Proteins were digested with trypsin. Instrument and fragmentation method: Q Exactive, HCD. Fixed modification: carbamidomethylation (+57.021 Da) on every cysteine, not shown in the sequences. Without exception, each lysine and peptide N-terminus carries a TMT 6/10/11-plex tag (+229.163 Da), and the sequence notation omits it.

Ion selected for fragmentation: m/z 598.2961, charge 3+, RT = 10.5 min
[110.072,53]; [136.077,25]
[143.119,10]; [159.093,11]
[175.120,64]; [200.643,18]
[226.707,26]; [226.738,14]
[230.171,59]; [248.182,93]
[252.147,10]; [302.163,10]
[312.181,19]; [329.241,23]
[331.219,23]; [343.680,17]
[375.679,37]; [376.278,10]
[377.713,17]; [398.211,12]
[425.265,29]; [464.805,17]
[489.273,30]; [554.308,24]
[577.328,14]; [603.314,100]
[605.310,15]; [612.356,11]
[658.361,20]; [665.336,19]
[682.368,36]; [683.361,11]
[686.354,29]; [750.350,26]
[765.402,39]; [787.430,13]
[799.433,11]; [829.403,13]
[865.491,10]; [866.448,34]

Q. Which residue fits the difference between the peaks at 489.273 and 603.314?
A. The separation is 114.041, consistent with asparagine (N) at residue mass 114.043.

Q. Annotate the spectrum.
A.
110.072 → imm H
175.120 → y1+
230.171 → whole tag
312.181 → y2+
329.241 → b1+
425.265 → y3+
489.273 → b2+
554.308 → y4+
603.314 → b3+
665.336 → y5-NH3+
682.368 → y5+
683.361 → y5+ M+1
686.354 → b4-CH4SO+
750.350 → b4+
765.402 → y6-CH4SO+
799.433 → b5-CH4SO+
829.403 → y6+
866.448 → y7-CH4SO+

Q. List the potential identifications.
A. VCNM(+15.99)LTM(+15.99)QELHR
Conf.: fairly confident